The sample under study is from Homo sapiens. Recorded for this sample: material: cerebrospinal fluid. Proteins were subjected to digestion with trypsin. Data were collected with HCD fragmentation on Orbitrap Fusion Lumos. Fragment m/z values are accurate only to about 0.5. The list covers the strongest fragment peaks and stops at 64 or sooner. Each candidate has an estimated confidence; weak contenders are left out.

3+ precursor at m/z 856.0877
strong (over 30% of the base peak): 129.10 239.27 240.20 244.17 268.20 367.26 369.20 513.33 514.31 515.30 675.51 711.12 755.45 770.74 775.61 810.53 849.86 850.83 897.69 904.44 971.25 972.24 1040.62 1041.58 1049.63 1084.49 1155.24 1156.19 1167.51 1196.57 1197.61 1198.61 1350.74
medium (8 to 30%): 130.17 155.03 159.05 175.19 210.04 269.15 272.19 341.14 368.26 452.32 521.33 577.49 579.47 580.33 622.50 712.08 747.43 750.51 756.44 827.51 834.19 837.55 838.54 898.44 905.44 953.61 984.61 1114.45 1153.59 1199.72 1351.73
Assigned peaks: 175.19 (y1) | 775.61 (y7) | 904.44 (y8) | 1041.58 (y9) | 521.33 (y9²⁺) | 1350.74 (y12) | 513.33 (y14³⁺) | 1049.63 (y19²⁺) | 129.10 (b2²⁺) | 1196.57 (b22²⁺) | 452.32 (b4-NH3) | 905.44 (y8 isotope) | 1351.73 (y12 isotope)
Sequence: QKPDGVFQ(deam)EDAPVIHQ(deam)EMIGGLR
How sure: 0.65
Not ruled out: Q(deam)KPDGVFQEDAPVIHQ(deam)EMIGGLR (confidence 0.05); QKPDGVFQEDAPVIHQ(deam)EMIGGLR at M+1 (confidence 0.05); something unlisted (confidence 0.25)
Observed mass: 2565.241 Da